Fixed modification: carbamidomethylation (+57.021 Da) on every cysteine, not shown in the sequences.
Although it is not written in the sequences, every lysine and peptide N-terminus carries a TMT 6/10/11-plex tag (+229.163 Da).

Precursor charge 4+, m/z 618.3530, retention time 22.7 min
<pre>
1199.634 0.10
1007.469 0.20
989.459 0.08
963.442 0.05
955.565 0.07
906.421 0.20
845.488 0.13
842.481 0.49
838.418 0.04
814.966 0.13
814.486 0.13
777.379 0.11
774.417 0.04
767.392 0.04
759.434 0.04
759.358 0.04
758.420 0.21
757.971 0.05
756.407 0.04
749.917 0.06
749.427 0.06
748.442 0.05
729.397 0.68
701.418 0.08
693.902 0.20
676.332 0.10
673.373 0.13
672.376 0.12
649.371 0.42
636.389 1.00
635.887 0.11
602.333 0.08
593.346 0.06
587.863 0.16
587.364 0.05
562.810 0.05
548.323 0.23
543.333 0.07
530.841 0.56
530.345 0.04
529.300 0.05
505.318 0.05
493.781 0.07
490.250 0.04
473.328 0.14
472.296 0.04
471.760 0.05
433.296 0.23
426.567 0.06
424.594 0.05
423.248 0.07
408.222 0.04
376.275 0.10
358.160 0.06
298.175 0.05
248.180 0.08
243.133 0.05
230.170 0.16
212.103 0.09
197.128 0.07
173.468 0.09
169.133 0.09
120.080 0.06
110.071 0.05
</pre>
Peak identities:
636.389 → y7 2+
729.397 → b5
530.841 → y5 2+
842.481 → b6
758.420 → y9 2+
693.902 → y8 2+
230.170 → tag ion
587.863 → y6 2+
814.966 → y10 2+
814.486 → a6
672.376 → b4
1199.634 → b9
212.103 → PN internal
543.333 → b3
955.565 → b7
749.917 → y9-NH3 2+
358.160 → LED internal
505.318 → y2
424.594 → y7 3+
243.133 → LE internal
472.296 → b2
Rank 1: LEAEGILEDPNPTKKE, probability 0.99
Calculated mass: 2469.3935 Da
Error: -4.3 ppm
Intensity explained: 54%
Backbone bonds with an ion: 11 of 15
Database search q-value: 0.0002
From protein: DNA replication ATP-dependent helicase/nuclease DNA2 (CTHT_0042860, G0SAN0)
Residues: 1833-1848
Taxon: Chaetomium thermophilum
Neutral mass: 2469.383 Da

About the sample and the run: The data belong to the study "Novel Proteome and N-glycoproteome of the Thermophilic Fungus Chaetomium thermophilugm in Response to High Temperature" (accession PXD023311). This sample is of Thermochaetoides thermophila origin. Digestion protease: trypsin. For these measurements the instrument was Q Exactive Plus and fragmentation was done by HCD.